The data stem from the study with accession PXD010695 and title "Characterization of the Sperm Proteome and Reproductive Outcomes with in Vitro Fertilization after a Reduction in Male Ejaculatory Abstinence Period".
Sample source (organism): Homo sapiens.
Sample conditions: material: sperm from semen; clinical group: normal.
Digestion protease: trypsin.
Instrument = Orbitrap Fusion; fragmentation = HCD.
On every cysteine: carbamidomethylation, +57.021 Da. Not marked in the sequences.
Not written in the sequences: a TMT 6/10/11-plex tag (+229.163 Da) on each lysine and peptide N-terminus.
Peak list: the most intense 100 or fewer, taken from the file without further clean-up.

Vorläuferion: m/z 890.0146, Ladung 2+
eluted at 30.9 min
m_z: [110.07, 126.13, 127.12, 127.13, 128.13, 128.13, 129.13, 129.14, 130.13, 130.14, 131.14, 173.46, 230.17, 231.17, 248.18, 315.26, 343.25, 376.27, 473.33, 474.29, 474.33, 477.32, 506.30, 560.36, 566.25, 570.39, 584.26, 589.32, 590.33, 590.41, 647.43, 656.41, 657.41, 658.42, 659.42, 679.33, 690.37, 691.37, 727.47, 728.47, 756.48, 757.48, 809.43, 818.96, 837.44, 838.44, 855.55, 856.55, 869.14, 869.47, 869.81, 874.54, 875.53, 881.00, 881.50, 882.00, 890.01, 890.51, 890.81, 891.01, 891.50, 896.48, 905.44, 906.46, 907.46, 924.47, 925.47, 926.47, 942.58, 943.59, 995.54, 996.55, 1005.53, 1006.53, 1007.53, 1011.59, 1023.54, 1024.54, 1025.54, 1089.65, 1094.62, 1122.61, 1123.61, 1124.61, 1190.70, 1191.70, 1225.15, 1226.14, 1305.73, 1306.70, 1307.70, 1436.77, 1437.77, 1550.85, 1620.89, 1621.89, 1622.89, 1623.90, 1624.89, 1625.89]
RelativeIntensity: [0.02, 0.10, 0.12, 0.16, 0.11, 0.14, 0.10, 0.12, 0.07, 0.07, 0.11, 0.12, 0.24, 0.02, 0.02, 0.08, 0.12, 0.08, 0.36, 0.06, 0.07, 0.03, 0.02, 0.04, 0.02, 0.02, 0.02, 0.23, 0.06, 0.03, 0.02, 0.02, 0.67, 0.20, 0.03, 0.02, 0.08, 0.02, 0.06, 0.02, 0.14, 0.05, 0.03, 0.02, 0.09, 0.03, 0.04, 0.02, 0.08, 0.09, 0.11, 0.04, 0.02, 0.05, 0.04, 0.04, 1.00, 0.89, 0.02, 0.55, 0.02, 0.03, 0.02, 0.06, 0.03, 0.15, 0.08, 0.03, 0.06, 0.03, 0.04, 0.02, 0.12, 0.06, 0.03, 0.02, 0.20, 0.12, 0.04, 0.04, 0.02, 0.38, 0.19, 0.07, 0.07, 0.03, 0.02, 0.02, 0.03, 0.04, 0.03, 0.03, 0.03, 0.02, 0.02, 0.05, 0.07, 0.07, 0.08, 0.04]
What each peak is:
| m/z | ion |
|---|---|
| 126.13 | reporter ion |
| 127.12 | reporter ion |
| 127.13 | reporter ion |
| 128.13 | reporter ion |
| 128.13 | reporter ion |
| 129.13 | reporter ion |
| 129.14 | reporter ion |
| 130.13 | reporter ion |
| 130.14 | reporter ion |
| 131.14 | reporter ion |
| 230.17 | tag ion |
| 231.17 | tag ion M+1 |
| 315.26 | a1 |
| 343.25 | b1 |
| 376.27 | y1 |
| 473.33 | y2 |
| 474.29 | b2 |
| 474.33 | y2 M+1 |
| 560.36 | y3 |
| 589.32 | b3 |
| 590.33 | b3 M+1 |
| 657.41 | y4 |
| 658.42 | y4 M+1 |
| 659.42 | y4 M+2 |
| 690.37 | b4 |
| 691.37 | b4 M+1 |
| 756.48 | y5 |
| 757.48 | y5 M+1 |
| 837.44 | b5 |
| 838.44 | b5 M+1 |
| 855.55 | y6 |
| 856.55 | y6 M+1 |
| 881.00 | precursor-H2O^2 |
| 881.50 | precursor-H2O^2 M+1 |
| 882.00 | precursor-H2O^2 M+2 |
| 890.01 | precursor^2 |
| 890.51 | precursor^2 M+1 |
| 891.01 | precursor^2 M+2 |
| 896.48 | a6 |
| 906.46 | b6-H2O |
| 907.46 | b6-H2O M+1 |
| 924.47 | b6 |
| 925.47 | b6 M+1 |
| 926.47 | b6 M+2 |
| 942.58 | y7 |
| 943.59 | y7 M+1 |
| 995.54 | a7 |
| 996.55 | a7 M+1 |
| 1005.53 | b7-H2O |
| 1006.53 | b7-H2O M+1 |
| 1007.53 | b7-H2O M+2 |
| 1023.54 | b7 |
| 1024.54 | b7 M+1 |
| 1025.54 | b7 M+2 |
| 1089.65 | y8 |
| 1122.61 | b8 |
| 1123.61 | b8 M+1 |
| 1124.61 | b8 M+2 |
| 1190.70 | y9 |
| 1191.70 | y9 M+1 |
| 1305.73 | y10 |
| 1306.70 | b10 |
| 1307.70 | b10 M+1 |
| 1436.77 | y11 |
| 1437.77 | y11 M+1 |
Best candidate: IMN[Deamidated]TFSVVPSPK
Confidence in the match: 0.99
Mods: deamidation on N3 | Chemical formula: C76[13C]8H137N15[15N]2O22S | Calculated monoisotopic mass: 1778.0054 Da | Error: +5.2 ppm | Intensity explained: 86% | Cleavages seen: 11 of 11 | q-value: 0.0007 | Order not shown by the fragments: none